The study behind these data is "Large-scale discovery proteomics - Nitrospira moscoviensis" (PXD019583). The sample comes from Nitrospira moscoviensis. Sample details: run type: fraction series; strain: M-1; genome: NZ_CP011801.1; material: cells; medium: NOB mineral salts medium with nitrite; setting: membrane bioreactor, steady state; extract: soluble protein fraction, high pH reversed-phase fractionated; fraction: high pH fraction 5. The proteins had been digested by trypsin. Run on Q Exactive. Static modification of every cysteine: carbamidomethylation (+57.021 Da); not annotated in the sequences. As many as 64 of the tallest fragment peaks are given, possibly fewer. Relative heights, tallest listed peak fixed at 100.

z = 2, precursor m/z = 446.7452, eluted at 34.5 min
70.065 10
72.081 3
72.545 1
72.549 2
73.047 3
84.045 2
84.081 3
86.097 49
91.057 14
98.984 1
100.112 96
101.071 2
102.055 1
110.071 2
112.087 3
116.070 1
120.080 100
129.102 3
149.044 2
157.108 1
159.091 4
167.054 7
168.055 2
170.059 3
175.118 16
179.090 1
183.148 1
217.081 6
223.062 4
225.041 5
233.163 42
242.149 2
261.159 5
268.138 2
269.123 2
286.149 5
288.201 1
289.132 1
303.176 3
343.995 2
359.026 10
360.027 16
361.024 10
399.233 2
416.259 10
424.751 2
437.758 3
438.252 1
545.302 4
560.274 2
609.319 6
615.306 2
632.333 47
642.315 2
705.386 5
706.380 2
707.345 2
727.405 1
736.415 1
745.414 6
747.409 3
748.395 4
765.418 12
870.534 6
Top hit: FLSEIQR
How sure: 0.99
Mass error: -6.2 ppm; Share of listed intensity explained: 54%; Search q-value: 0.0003; Protein: Methyltransferase type 11 domain-containing protein (NITMOv2_3505, A0A0K2GH13); Taxon: Nitrospira moscoviensis; Measured neutral mass: 891.476 Da; Order not fixed by the main ion series: none
Explained peaks:
y1	175.118
y2	303.176
y3	416.259
y4	545.302
y5	632.333
y6	745.414
b2	261.159
y1-H2O	157.108
y2-NH3	286.149
y3-NH3	399.233
y5-NH3	615.306
y6-H2O	727.405
a2	233.163
int. SE	217.081
int. IQ	242.149
imm(E-H2O)	84.045
imm(L/I)	86.097
imm(Q)	101.071
imm(E)	102.055
imm(R-NH3)	112.087
imm(F)	120.080